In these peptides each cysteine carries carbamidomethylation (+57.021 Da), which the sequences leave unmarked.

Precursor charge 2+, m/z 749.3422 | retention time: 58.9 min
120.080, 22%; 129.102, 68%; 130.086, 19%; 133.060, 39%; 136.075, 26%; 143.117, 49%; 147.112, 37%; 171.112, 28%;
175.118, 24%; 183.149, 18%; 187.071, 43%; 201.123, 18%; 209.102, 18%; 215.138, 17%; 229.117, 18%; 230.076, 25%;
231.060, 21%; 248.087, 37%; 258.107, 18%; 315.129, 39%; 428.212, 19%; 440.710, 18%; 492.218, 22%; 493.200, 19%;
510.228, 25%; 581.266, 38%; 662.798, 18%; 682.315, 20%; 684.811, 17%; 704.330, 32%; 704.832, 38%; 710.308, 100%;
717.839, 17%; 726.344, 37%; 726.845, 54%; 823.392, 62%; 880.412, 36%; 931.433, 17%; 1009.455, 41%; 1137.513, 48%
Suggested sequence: HADSVAELGEQIDN
Probability: 0.99
Competing matches: none in contention
Modified residues: none
Elemental formula: C61H96N18O26
Mass error: -3.0 ppm
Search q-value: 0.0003
Precursor neutral mass: 1496.670 Da
Ion assignments:
133.060 y1 +N
248.087 y2 +D
209.102 b2 +HA
510.228 b5 +DSV
581.266 b6 +A
710.308 b7 +E
823.392 b8 +L
880.412 b9 +G
440.710 b9 2+
1009.455 b10 +E
1137.513 b11 +Q
230.076 y2-H2O
231.060 y2-NH3
492.218 b5-H2O
682.315 a7
143.117 internal VA-CO
171.112 internal VA
187.071 internal AD
201.123 internal ID-CO
229.117 internal ID
258.107 internal EQ
315.129 internal GEQ
428.212 internal LGEQ

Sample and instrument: Sample origin: Mus musculus. Experimental condition: strain: C57BL/6J; material: quadriceps muscle; extract: multiplexed kinase inhibitor bead enrichment. The digesting enzyme was trypsin. Tandem mass spectra were obtained on Q Exactive HF by means of HCD fragmentation.